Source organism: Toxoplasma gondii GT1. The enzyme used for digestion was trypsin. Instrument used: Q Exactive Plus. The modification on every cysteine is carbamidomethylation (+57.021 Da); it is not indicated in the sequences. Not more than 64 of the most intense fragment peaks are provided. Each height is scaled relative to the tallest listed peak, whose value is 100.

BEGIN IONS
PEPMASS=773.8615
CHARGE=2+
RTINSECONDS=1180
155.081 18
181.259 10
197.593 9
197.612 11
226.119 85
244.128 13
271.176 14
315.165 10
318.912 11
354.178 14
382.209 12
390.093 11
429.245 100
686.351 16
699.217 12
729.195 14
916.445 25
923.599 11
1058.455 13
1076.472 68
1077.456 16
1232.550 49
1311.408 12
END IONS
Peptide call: ATAAGVCTEQEPQGK
How sure: 90%
Competing matches: none
PTMs: only the fixed ones
Precursor mass error: -0.6 ppm
Bonds covered: 6 of 14
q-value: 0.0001
Species: Toxoplasma gondii
Observed mass: 1545.708 Da
Peak annotations:
| m/z | ion |
|---|---|
| 155.081 | b2-H2O |
| 226.119 | b3-H2O |
| 244.128 | b3 |
| 315.165 | b4 |
| 354.178 | b5-H2O |
| 429.245 | y4 |
| 686.351 | y6 |
| 916.445 | y8 |
| 1058.455 | y9-H2O |
| 1076.472 | y9 |
| 1232.550 | y11 |